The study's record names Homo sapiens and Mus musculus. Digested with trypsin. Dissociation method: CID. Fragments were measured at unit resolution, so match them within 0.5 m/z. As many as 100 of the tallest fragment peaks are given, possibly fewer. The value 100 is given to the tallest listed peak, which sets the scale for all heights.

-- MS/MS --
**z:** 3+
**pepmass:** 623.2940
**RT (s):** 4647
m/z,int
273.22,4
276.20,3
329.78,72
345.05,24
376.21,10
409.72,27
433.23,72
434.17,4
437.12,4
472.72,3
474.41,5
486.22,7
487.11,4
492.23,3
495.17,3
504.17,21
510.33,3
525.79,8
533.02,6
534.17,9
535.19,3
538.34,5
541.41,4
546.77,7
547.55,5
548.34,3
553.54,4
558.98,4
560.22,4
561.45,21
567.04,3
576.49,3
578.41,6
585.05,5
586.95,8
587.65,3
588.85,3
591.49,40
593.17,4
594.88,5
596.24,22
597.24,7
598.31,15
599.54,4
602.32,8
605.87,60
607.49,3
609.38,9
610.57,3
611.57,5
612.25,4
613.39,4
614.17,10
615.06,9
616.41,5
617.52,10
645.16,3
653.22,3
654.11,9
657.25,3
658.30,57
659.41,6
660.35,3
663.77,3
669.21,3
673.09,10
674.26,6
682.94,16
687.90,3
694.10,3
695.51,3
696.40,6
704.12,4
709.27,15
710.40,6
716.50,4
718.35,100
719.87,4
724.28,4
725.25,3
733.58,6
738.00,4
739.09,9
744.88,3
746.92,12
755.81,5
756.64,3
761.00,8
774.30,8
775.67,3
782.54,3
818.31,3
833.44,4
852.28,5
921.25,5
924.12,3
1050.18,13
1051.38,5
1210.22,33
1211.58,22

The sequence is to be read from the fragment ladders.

The precursor at m/z 623.2940, charge 3+, has a neutral mass of 1866.860 Da.

y ladder (C-terminus first), start = water + proton (19.018):
y1 376.21: +357.19 = K(+229.16)
y2 433.23: +57.02 = G
y3 504.17: +70.94 = A
y4 561.45: +57.28 = G
y5 658.30: +96.85 = P
y6 818.31: +160.01 = C(+57.02)
From the final y ion to the whole peptide (MH+): 1049.56 = a gap, not read here

Series: b; read from: N-terminus; start: a proton (1.007):
b 673.09: +672.08 = a gap, not read here
b 774.30: +101.21 = T
b 921.25: +146.95 = F
b 1050.18: +128.93 = E
b 1210.22: +160.04 = C(+57.02)

What the steps support is [672.08]TFEC[+57.0215]PGAGK[+229.1629]; they leave the rest open.

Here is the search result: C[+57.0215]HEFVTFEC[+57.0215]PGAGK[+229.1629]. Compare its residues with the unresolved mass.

Gap 672.08 -> C[+57.0215]HEFV (672.269)
Total: 1866.860 Da calculated, 1866.860 Da from the precursor.

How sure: 0.99
Explained peaks:
329.78: y5^2
376.21: y1
409.72: y6^2
433.23: y2
434.17: y2 M+1
504.17: y3
561.45: y4
598.31: y9^2
605.87: b9^2
617.52: parent-18^3
654.11: b10^2
658.30: y5
659.41: y5 M+1
673.09: b5
682.94: b11^2
709.27: b12-18^2
718.35: b12^2
746.92: b13^2
774.30: b6
818.31: y6
921.25: b7
1050.18: b8
1210.22: b9